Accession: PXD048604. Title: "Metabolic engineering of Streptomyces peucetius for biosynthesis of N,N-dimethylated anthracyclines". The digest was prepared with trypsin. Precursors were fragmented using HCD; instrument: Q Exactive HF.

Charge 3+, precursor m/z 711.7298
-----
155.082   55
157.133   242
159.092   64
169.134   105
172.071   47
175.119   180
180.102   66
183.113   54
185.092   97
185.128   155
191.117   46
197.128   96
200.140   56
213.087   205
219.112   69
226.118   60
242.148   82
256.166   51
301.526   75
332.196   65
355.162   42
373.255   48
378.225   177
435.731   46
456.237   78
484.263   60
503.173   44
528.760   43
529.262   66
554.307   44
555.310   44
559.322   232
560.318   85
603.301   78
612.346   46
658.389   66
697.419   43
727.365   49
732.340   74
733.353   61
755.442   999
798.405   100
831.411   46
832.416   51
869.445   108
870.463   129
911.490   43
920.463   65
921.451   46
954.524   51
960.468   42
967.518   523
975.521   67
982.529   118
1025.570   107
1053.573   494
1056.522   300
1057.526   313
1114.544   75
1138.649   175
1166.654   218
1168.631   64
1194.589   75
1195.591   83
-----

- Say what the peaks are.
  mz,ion
157.133,a2
169.134,int PV-CO
175.119,y1
185.092,int PD-CO
185.128,b2
197.128,int PV
213.087,int PD
242.148,int VAA
256.166,b3
373.255,y3
378.225,y7(2+)
435.731,y8(2+)
484.263,y9(2+)
559.322,y5
658.389,y6
755.442,y7
870.463,y8
911.490,b9
967.518,y9
982.529,b10
1025.570,a11
1053.573,b11
1138.649,a12
1166.654,b12

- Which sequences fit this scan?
  AIAADVRDVAALPDPVGEVVR
Reliability: near certain, 99%

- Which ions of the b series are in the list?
  b2, b3, b9, b10, b11 and b12.